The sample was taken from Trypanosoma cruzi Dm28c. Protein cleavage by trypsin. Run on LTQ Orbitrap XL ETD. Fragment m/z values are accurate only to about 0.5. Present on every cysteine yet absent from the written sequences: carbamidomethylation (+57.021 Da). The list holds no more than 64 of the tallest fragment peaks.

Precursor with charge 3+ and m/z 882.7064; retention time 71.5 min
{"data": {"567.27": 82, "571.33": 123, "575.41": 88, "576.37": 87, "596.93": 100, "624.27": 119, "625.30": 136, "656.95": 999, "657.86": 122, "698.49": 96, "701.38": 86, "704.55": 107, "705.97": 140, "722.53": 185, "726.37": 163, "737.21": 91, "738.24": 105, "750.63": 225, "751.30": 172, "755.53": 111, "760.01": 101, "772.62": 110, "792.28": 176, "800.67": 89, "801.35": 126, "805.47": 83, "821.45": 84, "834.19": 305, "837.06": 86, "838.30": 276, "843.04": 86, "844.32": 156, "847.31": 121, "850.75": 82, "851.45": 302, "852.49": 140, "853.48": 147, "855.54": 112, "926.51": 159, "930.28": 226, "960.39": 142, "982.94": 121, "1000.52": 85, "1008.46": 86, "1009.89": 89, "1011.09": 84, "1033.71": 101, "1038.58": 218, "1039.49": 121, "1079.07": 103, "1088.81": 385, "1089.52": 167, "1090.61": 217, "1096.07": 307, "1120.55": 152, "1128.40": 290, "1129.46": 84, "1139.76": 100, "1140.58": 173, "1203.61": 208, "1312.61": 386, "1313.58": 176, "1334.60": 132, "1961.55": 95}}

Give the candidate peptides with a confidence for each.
{"(pyro)-QVNMDGCATSVGMPCEGYMLLDSK": "high"}

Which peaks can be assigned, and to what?
b5 at 571.33, y5 at 575.41, y11²⁺ at 656.95, y12²⁺ at 722.53, y13²⁺ at 751.30, y14²⁺ at 800.67, y15²⁺ at 844.32, y7-H2O at 851.45, y7-H2O M+1 at 852.49, y8 at 926.51, y17²⁺ at 930.28, b9 at 960.39, y18²⁺ at 1009.89, y19²⁺ or y9-NH3 at 1038.58, y20²⁺ at 1096.07, b11-H2O at 1128.40, b11-H2O M+1 at 1129.46, b21-H2O²⁺ at 1140.58, b12 at 1203.61, y11 at 1312.61, y11 M+1 at 1313.58, b13 at 1334.60

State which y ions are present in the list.
y5, y8, y11, y12, y13, y14, y15, y17, y18 and y20.

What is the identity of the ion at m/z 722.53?
It is y12²⁺ at m/z 722.53: the last 12 residues (MPCEGYMLLDSK), charge 2+.